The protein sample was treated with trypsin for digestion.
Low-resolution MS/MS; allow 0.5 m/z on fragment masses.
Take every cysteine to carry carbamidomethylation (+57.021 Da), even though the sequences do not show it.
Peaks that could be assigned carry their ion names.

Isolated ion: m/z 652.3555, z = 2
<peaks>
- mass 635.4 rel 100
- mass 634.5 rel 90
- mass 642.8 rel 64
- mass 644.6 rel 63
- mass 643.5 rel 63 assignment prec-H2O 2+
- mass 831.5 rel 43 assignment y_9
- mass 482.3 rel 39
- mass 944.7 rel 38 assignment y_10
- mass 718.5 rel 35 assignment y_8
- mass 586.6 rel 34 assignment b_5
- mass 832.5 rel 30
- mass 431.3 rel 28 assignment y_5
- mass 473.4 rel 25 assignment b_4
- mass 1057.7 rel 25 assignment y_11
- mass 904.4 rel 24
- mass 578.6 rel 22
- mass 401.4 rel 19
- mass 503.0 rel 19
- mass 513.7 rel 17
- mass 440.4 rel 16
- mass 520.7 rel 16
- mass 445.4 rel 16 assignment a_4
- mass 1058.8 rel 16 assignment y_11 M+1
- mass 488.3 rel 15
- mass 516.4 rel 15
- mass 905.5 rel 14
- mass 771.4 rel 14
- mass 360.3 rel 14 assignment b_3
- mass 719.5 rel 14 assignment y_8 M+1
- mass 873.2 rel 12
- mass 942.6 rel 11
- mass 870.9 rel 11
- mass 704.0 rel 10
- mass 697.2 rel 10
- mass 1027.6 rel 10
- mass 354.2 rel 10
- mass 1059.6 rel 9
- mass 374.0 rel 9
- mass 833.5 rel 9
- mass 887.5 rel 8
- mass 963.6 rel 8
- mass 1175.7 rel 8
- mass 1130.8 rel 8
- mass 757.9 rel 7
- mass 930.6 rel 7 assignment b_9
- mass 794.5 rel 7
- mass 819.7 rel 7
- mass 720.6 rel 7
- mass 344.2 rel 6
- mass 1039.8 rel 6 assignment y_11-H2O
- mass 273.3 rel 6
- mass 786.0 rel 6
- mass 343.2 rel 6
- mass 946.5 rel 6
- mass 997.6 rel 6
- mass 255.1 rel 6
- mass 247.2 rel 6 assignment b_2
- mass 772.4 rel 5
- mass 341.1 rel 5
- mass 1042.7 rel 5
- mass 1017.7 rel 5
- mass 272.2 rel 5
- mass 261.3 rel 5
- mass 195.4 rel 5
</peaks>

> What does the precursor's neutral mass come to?
First m/z − 1.00728, then × 2: 1302.696 Da.

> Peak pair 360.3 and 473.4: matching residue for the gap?
The distance between the peaks is 113.1, which fits the residue mass of leucine or isoleucine (L/I), 113.1.

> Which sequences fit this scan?
VM[Oxidation]LLLDTAGGAAR - 99%

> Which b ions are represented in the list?
b2, b3, b4, b5 and b9.

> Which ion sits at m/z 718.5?
m/z: 718.5 | Ion: y_8 | Description: the last 8 residues (DTAGGAAR), charge 1+